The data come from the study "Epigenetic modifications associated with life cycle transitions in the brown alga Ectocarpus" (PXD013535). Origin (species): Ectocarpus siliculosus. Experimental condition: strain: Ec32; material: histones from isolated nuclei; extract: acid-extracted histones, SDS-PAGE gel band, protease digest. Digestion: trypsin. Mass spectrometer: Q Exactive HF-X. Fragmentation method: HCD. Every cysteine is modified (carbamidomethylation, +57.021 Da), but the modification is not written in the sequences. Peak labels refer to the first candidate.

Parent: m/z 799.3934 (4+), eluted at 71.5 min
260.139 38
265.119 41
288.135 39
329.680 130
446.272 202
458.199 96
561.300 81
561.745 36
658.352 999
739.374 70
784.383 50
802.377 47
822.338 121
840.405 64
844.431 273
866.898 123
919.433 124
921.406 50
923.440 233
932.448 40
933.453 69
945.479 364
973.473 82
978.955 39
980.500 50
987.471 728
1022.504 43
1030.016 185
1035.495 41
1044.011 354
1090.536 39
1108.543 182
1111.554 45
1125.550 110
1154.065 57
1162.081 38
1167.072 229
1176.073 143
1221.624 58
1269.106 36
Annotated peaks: 446.272 = y4 | 561.300 = y5 +D | 658.352 = y6 +P | 329.680 = y6^2 | 844.431 = y7 +W | 945.479 = y8 +T | 1108.543 = y9 +Y | 1221.624 = y10 +I | 980.500 = y16^2 | 458.199 = b4 | 822.338 = b7 +YSN | 921.406 = b8 +V | 561.745 = b10^2 +NS | 802.377 = b14^2 | 866.898 = b15^2 +E | 923.440 = b16^2 +L | 987.471 = b17^2 +Q | 1044.011 = b18^2 +I | 1125.550 = b19^2 +Y | 1176.073 = b20^2 +T | 784.383 = b20^3 | 1269.106 = b21^2 +W | 1090.536 = y9-H2O | 978.955 = b17-NH3^2 | 1035.495 = b18-NH3^2 | 1167.072 = b20-H2O^2 | 260.139 = internal-TW-CO | 265.119 = internal-YT | 288.135 = internal-TW | 739.374 = internal-PRDELQ
Peptide: RGEDYSNVNSLPRDELQIYTWPDATVR (very high)
Elemental formula: C139H212N40O47
Theoretical neutral mass: 3193.5429 Da
Bonds covered: 15 of 26
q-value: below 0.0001
Protein: Histone deacetylase complex subunit SAP18 (Esi_0143_0003, D7FKB0)
Species: Ectocarpus siliculosus
Stretches of unproven order: R1-D4, Y5-N7, N9-S10, P12-D14, A24-R27